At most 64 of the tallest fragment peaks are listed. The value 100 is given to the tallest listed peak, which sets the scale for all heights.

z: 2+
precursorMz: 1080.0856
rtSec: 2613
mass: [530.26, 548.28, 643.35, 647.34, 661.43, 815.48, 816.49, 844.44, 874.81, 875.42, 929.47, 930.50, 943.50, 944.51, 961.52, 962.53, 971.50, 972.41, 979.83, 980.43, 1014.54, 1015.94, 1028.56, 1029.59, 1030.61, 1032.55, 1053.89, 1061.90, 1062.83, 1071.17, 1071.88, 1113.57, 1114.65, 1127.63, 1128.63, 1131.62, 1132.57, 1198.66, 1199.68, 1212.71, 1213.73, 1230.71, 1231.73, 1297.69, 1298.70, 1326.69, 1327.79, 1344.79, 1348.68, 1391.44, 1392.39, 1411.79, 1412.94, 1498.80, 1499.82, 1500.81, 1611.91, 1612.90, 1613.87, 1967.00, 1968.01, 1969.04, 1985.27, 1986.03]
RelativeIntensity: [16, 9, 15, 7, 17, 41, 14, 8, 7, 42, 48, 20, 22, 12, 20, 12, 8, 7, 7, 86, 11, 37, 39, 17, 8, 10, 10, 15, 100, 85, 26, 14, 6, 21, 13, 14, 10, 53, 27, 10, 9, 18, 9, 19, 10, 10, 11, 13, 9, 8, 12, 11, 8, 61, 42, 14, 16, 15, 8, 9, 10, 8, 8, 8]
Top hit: EAPIHISNVAVVNPATGKADR (99%)
Calculated monoisotopic mass: 2158.1495 Da
Precursor error: +3.3 ppm
Intensity explained: 78%
Backbone bonds with an ion: 14 of 20
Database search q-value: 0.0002
Source protein: Large ribosomal subunit protein uL24 (rplX, A0A1E7YQM7)
Species: Acidithiobacillus caldus
Ions assigned:
647.34: y6
815.48: y8
929.47: y9
1028.56: y10
1127.63: y11
1198.66: y12
1297.69: y13
1411.79: y14
1498.80: y15
1611.91: y16
875.42: y17^2+
980.43: y19^2+
1015.94: y20^2+
548.28: b5
661.43: b6
961.52: b9
1032.55: b10
1131.62: b11
1230.71: b12
1344.79: b13
1613.87: b16
530.26: b5-H2O
643.35: b6-H2O
844.44: b8-H2O
943.50: b9-H2O
1014.54: b10-H2O
1113.57: b11-H2O
1212.71: b12-H2O
1326.69: b13-H2O
1327.79: b13-NH3
1967.00: b20-H2O
1071.17: parent-H2O^2+
816.49: y8 M+1
930.50: y9 M+1
962.53: b9 M+1
1029.59: y10 M+1
1128.63: y11 M+1
1132.57: b11 M+1
1199.68: y12 M+1
1213.73: b12-H2O M+1
1231.73: b12 M+1
1298.70: y13 M+1
1412.94: y14 M+1
1499.82: y15 M+1
1612.90: y16 M+1

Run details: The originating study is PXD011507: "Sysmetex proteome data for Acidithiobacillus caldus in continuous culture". The sample was sourced from Acidithiobacillus caldus. Conditions of this sample: strain: DSM 8584; genome: GCF_000175575.2; setting: axenic continuous culture, 38 °C; medium: Mackintosh basal salt medium with 5 mM potassium tetrathionate, pH 2.0. Protease: trypsin. Data were collected with CID fragmentation on LTQ Orbitrap Elite. Expect fragment mass errors of up to 0.5 m/z.